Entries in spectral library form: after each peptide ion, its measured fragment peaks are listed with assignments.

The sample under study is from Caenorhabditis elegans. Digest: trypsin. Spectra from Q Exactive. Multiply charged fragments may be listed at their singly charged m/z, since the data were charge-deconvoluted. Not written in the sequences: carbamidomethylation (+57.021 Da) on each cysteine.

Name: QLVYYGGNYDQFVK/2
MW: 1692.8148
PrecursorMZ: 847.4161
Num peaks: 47
142.061 14
147.113 12 y1
150.653 3
152.057 100
153.040 7
169.062 4
174.160 20
196.145 22
197.129 22
214.155 55 a2
224.139 26 b2-H2O
235.145 3
242.150 58 b2
248.080 4
256.406 4
296.194 3
300.137 85
306.048 3
312.048 4
323.208 6 b3-H2O
324.193 26 b3-NH3
331.178 3
341.218 45 b3
377.183 32
393.247 6 y3
400.149 5
440.833 2
453.564 2
486.267 4 b4-H2O
504.281 16 b4
521.309 7 y4
524.263 7
586.221 20
604.231 21
612.259 3
636.342 6 y5
799.403 7 y6
970.452 6 y8
1027.483 72 y9
1190.546 55 y10
1353.608 67 y11
1404.241 3
1452.670 16 y12
1453.699 6
1535.656 3
1672.153 3
1675.824 20
Posterior probability: 99%

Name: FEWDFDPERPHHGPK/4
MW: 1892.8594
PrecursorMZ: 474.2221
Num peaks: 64
147.112 11 y1
157.062 4
158.093 4
159.092 47 imm(W)
170.060 91
175.119 14
186.091 9
199.107 4
202.086 4
216.123 21
217.082 3
219.150 14
225.067 3
226.074 2
226.157 2 y2-H2O
235.108 8
244.165 12 y2
245.077 2
247.146 4
249.123 39 a2
270.123 6
274.076 7
277.118 12 b2
285.086 11
301.187 26 y3
302.114 4 internal WD
333.189 8
352.187 2 y9^3
379.136 4
380.645 2
383.204 7 internal PER
404.225 9
413.148 3
432.134 15
438.247 10 y4
447.850 4
459.529 16
463.733 3
464.237 4
467.877 3
468.529 4
518.772 4 y9-H2O^2
519.266 4 y9-NH3^2
520.195 3
532.284 4
543.708 2
576.291 3 y10-H2O^2
589.314 11
617.316 8 internal PERPH
646.326 19
672.355 3 y6
686.385 8
703.347 37
707.835 2 y12-NH3^2
754.378 2 internal PERPHH
811.394 5
871.399 5
1054.555 100 y9
1155.445 5
1169.592 6 y10
1215.454 8
1316.654 16 y11
1358.553 11
1431.674 31 y12
Posterior probability: 99%